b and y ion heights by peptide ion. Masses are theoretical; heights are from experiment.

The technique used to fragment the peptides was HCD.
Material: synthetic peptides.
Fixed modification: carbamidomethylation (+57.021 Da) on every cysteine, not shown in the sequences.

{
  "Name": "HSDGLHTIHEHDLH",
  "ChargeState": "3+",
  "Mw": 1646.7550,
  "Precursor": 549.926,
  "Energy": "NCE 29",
  "mass": [1138.539,1127.523,1001.480,998.480,900.432,861.421,787.348,755.855,748.337,746.850,712.339,690.308,654.826,650.289,647.290,632.794,626.315,569.773,564.265,521.247,510.231,501.244,499.744,450.720,431.214,397.147,394.178,384.188,374.672,340.125,324.148,269.161,225.098,156.077],
  "ab": [1.28,3.84,4.70,2.16,6.74,7.20,24.41,36.33,4.47,34.08,13.56,84.13,9.33,13.01,8.83,5.15,1.09,5.32,9.36,11.99,14.98,7.79,7.04,6.40,4.36,2.01,20.50,6.82,24.94,5.98,14.58,52.29,19.26,100.00],
  "label": ["y9","b10","y8","b9","y7","b8","y6","y13(2+)","b7","b13(2+)","y12(2+)","b12(2+)","y11(2+)","y5","b6","b11(2+)","y10(2+)","y9(2+)","b10(2+)","y4","b5","y8(2+)","b9(2+)","y7(2+)","b8(2+)","b4","y6(2+)","y3","b7(2+)","b3","b6(2+)","y2","b2","y1"]
}

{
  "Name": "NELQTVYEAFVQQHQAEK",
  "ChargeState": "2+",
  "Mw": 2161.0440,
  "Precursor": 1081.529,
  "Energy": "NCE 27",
  "mass": [1805.882,1687.807,1677.823,1576.775,1477.707,1314.644,1294.631,1195.563,1185.601,1114.564,1048.495,1024.508,977.457,967.496,959.987,903.444,868.427,848.415,839.415,788.891,740.369,739.357,685.352,612.310,586.283,485.235,475.251,357.177,347.193,276.155,244.093,147.113],
  "ab": [8.06,4.49,28.98,25.90,100.00,40.33,3.76,7.87,47.53,39.36,9.94,3.78,7.21,27.73,30.20,16.59,37.28,7.75,16.66,2.69,16.49,4.13,21.39,28.88,29.35,21.24,13.21,49.05,13.38,3.03,49.32,3.85],
  "label": ["y15","b14","y14","y13","y12","y11","b11","b10","y10","y9","b9","y17(2+)","b8","y8","y16(2+)","y15(2+)","y7","b7","y14(2+)","y13(2+)","y6","y12(2+)","b6","y5","b5","b4","y4","b3","y3","y2","b2","y1"]
}

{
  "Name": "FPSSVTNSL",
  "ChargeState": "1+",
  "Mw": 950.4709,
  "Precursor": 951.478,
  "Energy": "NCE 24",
  "mass": [820.384,804.410,733.352,707.357,620.325,619.309,533.293,518.261,434.225,419.193,333.177,332.160,245.128],
  "ab": [63.18,25.88,58.50,8.91,13.44,48.75,7.03,100.00,11.82,11.15,4.11,4.04,7.90],
  "label": ["b8","y8","b7","y7","y6","b6","y5","b5","y4","b4","y3","b3","b2"]
}

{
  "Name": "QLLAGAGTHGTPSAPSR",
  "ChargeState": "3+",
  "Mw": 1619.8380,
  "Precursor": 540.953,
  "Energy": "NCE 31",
  "mass": [909.454,772.395,746.897,715.373,690.355,633.813,614.326,598.294,569.784,534.265,517.273,505.754,455.230,430.241,359.204,355.234,307.666,262.151,242.150,175.119],
  "ab": [10.49,30.93,7.46,10.69,79.83,93.07,65.19,100.00,15.03,22.14,10.89,4.40,28.59,4.18,13.11,9.03,15.01,3.35,22.34,14.99],
  "label": ["y9","y8","y16(2+)","y7","y15(2+)","y14(2+)","y6","y13(2+)","y12(2+)","y11(2+)","y5","y10(2+)","y9(2+)","y4","y3","b3","y6(2+)","y2","b2","y1"]
}

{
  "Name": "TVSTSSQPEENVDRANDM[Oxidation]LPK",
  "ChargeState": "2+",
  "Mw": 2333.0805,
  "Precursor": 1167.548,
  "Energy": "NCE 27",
  "mass": [1830.810,1643.769,1288.631,1067.490,973.450,960.493,822.388,691.326,504.285,357.250,244.166,201.123],
  "ab": [29.71,23.13,6.75,32.03,8.04,24.84,7.56,9.31,52.00,9.27,100.00,9.37],
  "label": ["b17","y14","y11","y19(2+)","y17(2+)","y8","y14(2+)","b7","y4","y3","y2","b2"]
}

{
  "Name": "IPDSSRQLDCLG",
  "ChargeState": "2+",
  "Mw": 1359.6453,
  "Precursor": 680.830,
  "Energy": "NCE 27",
  "mass": [1247.568,1172.536,1150.516,1035.489,1012.506,948.457,897.479,861.425,784.395,705.324,656.336,643.314,624.288,586.772,577.265,506.757,500.235,464.181,449.243,413.203,392.701,349.154,326.171,211.144,189.123],
  "ab": [18.32,10.59,17.43,7.67,12.15,2.69,7.98,1.79,5.42,0.75,1.73,16.70,100.00,49.71,0.84,5.07,0.39,2.48,0.59,1.10,0.64,7.59,2.85,4.29,5.76],
  "label": ["y11","b10","y10","y9","b9","y8","b8","y7","b7","y6","b6","b11(2+)","y11(2+)","b10(2+)","y5","b9(2+)","b5","y4","b8(2+)","b4","b7(2+)","y3","b3","b2","y2"]
}

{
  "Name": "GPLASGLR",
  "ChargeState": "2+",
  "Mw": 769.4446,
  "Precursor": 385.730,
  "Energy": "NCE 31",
  "mass": [616.378,503.294,432.257,357.219,345.224,339.203,288.203,268.166,175.119,155.081],
  "ab": [64.36,100.00,53.27,7.87,11.98,6.83,4.27,19.79,44.24,63.38],
  "label": ["y6","y5","y4","y7(2+)","y3","b4","y2","b3","y1","b2"]
}

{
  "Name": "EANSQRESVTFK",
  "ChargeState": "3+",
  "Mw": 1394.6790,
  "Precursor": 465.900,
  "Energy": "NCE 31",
  "mass": [710.372,686.322,633.826,598.307,541.285,497.769,494.297,433.740,395.229,294.181,247.652,201.087,198.118,147.113],
  "ab": [10.82,1.81,24.68,82.08,100.00,49.29,15.78,43.80,44.31,45.48,1.66,5.30,1.74,62.35],
  "label": ["y6","b6","y11(2+)","y10(2+)","y9(2+)","y8(2+)","y4","y7(2+)","y3","y2","y4(2+)","b2","y3(2+)","y1"]
}

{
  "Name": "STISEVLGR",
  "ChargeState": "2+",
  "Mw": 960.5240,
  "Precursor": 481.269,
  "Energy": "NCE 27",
  "mass": [874.499,773.452,660.367,617.314,573.336,518.246,444.293,437.753,389.203,387.229,345.224,330.687,302.171,232.140,189.087,175.119],
  "ab": [0.62,41.19,100.00,0.58,22.24,0.83,15.22,0.74,2.91,7.65,9.01,0.61,2.41,7.91,18.37,2.90],
  "label": ["y8","y7","y6","b6","y5","b5","y4","y8(2+)","b4","y7(2+)","y3","y6(2+)","b3","y2","b2","y1"]
}